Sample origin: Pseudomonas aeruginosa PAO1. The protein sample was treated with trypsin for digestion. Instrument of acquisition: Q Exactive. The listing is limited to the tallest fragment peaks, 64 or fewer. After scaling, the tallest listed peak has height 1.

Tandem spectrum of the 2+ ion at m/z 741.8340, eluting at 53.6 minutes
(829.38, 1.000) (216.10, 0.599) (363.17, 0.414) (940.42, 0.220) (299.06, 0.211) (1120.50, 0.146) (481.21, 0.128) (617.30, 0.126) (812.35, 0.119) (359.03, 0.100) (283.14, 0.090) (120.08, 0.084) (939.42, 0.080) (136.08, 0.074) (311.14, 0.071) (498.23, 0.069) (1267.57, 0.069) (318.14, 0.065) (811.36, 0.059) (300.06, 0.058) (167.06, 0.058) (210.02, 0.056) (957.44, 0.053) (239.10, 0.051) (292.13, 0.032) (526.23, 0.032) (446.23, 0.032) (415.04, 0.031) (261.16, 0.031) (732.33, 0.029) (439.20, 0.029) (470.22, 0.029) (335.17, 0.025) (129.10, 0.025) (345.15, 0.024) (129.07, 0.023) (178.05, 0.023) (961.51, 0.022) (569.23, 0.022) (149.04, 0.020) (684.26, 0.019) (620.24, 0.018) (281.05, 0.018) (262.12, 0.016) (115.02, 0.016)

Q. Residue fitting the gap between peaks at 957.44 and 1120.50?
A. Gap of 163.06 observed, consistent with residue mass 163.06 for tyrosine (Y).

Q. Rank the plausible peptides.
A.
#1 TNFYQPDGNGQNK - 99%

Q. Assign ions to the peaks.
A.
m/z 120.08: imm F
m/z 129.10: y1-18
m/z 136.08: imm Y
m/z 216.10: b2
m/z 261.16: y2
m/z 262.12: internal-NF
m/z 283.14: internal-FY-28
m/z 292.13: internal-YQ
m/z 311.14: internal-FY
m/z 335.17: a3
m/z 345.15: b3-18
m/z 363.17: b3
m/z 439.20: internal-FYQ
m/z 446.23: y4
m/z 470.22: y9-18^2
m/z 498.23: a4
m/z 526.23: b4
m/z 569.23: internal-PDGNGQ
m/z 617.30: y6
m/z 732.33: y7
m/z 811.36: y8-18
m/z 812.35: y8-17
m/z 829.38: y8
m/z 939.42: y9-18
m/z 940.42: y9-17
m/z 957.44: y9
m/z 1120.50: y10
m/z 1267.57: y11

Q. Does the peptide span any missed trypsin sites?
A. No missed sites.

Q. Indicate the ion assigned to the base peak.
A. The peak at m/z 829.38 belongs to y8, i.e. the last 8 residues (PDGNGQNK), charge 1+.

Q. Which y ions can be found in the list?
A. y2, y4, y6, y7, y8, y9, y10 and y11.